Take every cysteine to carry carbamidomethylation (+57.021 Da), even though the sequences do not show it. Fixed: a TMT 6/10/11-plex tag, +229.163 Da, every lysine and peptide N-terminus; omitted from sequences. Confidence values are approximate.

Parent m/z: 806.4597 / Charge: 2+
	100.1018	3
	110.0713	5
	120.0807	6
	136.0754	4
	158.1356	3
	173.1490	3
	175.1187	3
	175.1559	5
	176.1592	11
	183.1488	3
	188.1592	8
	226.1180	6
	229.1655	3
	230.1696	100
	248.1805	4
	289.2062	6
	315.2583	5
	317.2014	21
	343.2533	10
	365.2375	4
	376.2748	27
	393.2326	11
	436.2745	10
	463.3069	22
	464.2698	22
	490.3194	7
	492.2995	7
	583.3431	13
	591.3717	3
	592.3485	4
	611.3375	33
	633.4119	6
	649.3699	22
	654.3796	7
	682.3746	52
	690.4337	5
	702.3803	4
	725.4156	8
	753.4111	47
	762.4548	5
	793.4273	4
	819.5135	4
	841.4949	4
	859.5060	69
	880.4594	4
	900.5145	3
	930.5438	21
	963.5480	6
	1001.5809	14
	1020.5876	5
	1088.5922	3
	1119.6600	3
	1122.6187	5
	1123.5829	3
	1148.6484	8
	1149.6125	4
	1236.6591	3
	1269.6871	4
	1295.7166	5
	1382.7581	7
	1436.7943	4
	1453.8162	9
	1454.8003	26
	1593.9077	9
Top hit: SFFAAPIGESK
Estimated probability: 0.99
Modified residues: only the fixed ones
Elemental formula: C70[13C]8H120N14[15N]2O20
Theoretical neutral mass: 1610.9074 Da
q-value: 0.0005
Taxon: Nematostella vectensis
Order not shown by the fragments: none
Interpreted peaks:
	100.1018	3 n/a
	110.0713	5 n/a
	120.0807	6 imm F
	136.0754	4 n/a
	158.1356	3 n/a
	173.1490	3 n/a
	175.1187	3 n/a
	175.1559	5 n/a
	176.1592	11 n/a
	183.1488	3 n/a
	188.1592	8 n/a
	226.1180	6 n/a
	229.1655	3 n/a
	230.1696	100 tag ion
	248.1805	4 n/a
	289.2062	6 a1
	315.2583	5 n/a
	317.2014	21 b1
	343.2533	10 n/a
	365.2375	4 n/a
	376.2748	27 y1
	393.2326	11 n/a
	436.2745	10 a2
	463.3069	22 y2
	464.2698	22 b2
	490.3194	7 n/a
	492.2995	7 n/a
	583.3431	13 a3
	591.3717	3 n/a
	592.3485	4 y3
	611.3375	33 b3
	633.4119	6 n/a
	649.3699	22 y4
	654.3796	7 a4
	682.3746	52 b4
	690.4337	5 n/a
	702.3803	4 n/a
	725.4156	8 a5
	753.4111	47 b5
	762.4548	5 y5
	793.4273	4 n/a
	819.5135	4 n/a
	841.4949	4 y6-H2O
	859.5060	69 y6
	880.4594	4 n/a
	900.5145	3 n/a
	930.5438	21 y7
	963.5480	6 b7
	1001.5809	14 y8
	1020.5876	5 n/a
	1088.5922	3 n/a
	1119.6600	3 n/a
	1122.6187	5 n/a
	1123.5829	3 n/a
	1148.6484	8 y9
	1149.6125	4 b9
	1236.6591	3 n/a
	1269.6871	4 n/a
	1295.7166	5 y10
	1382.7581	7 n/a
	1436.7943	4 n/a
	1453.8162	9 n/a
	1454.8003	26 n/a
	1593.9077	9 n/a

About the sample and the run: Origin (species): Nematostella vectensis. Sample details: material: decellularized mesoglea (extracellular matrix). Digestion of the proteins employed trypsin. Acquisition instrument: Q Exactive.